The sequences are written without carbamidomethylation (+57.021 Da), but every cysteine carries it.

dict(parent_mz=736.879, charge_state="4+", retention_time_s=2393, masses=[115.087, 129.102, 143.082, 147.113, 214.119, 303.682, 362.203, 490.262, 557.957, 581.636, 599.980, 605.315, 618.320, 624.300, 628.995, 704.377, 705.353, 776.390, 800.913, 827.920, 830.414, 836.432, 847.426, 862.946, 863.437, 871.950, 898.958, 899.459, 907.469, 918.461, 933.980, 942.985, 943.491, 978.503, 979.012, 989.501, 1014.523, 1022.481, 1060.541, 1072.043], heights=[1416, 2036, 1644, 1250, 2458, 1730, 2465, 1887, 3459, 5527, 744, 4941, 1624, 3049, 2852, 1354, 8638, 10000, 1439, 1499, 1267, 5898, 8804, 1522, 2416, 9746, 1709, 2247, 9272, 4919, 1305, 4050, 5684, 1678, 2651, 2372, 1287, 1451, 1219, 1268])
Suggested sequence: QQAYRDKLAQQQAAAAAAAAAAASQQGSAK
Match confidence: high, 90%
Theoretical neutral mass: 2943.4911 Da
Bonds covered: 14 of 29
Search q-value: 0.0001
Neutral mass: 2943.487 Da
Fragment annotation: 115.087 -> internal-AA-28 | 129.102 -> y1-18 | 143.082 -> internal-AA | 147.113 -> y1 | 214.119 -> internal-AAA | 362.203 -> y4 | 490.262 -> y5 | 557.957 -> b15^3 | 581.636 -> b16^3 | 605.315 -> b17^3 | 618.320 -> y6 | 628.995 -> b18^3 | 705.353 -> y7 | 776.390 -> y8 | 800.913 -> b14^2 | 827.920 -> b15-17^2 | 836.432 -> b15^2 | 847.426 -> y9 | 862.946 -> b16-18^2 | 863.437 -> b16-17^2 | 871.950 -> b16^2 | 898.958 -> b17-17^2 | 899.459 -> b17-17^2 iso1 | 907.469 -> b17^2 | 918.461 -> y10 | 933.980 -> b18-18^2 | 942.985 -> b18^2 | 943.491 -> b18^2 iso1 | 978.503 -> b19^2 | 979.012 -> b19^2 iso1 | 989.501 -> y11 | 1060.541 -> y12

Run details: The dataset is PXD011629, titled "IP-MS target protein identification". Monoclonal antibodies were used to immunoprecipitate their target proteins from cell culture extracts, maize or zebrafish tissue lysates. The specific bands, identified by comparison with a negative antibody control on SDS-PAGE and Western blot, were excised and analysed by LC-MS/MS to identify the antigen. Recorded for this sample: material: SDS-PAGE gel band of immunoprecipitate; treatment: immunoprecipitation with monoclonal antibody; extract: antibody pull-down, in-gel digest. Proteolysis: trypsin. Fragmentation technique: HCD.